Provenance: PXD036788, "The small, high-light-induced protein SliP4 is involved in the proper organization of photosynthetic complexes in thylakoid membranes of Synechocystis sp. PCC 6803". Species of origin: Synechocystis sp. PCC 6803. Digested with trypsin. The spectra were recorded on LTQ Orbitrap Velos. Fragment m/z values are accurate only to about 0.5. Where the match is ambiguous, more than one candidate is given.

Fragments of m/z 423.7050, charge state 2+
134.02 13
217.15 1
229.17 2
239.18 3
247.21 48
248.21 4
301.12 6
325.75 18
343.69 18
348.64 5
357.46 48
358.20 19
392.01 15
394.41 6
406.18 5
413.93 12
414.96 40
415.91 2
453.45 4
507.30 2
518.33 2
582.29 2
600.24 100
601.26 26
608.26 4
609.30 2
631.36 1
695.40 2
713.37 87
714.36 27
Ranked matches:
- THTLM[+15.9949]LD - high
Modifications: oxidation on M5 | Calculated mass: 845.3953 Da | Precursor mass error: +0.2 ppm | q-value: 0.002 | From protein: NAD(P)H-quinone oxidoreductase chain 4-1 (ndhD1, P32421) | Taxon: Synechocystis sp. | Order not shown by the fragments: T1-H2
Peak identities:
ion	m/z
b5	600.24
b6	713.37
y2	247.21
b6(2+)	357.46
p-H2O(2+)	414.96
b6 iso1	714.36
b5 iso1	601.26
y1	134.02
y3	394.41
b4	453.45
y5	608.26
b2	239.18
y4	507.30
y2-H2O	229.17
b5-H2O	582.29
b6-H2O	695.40
y5 iso1	609.30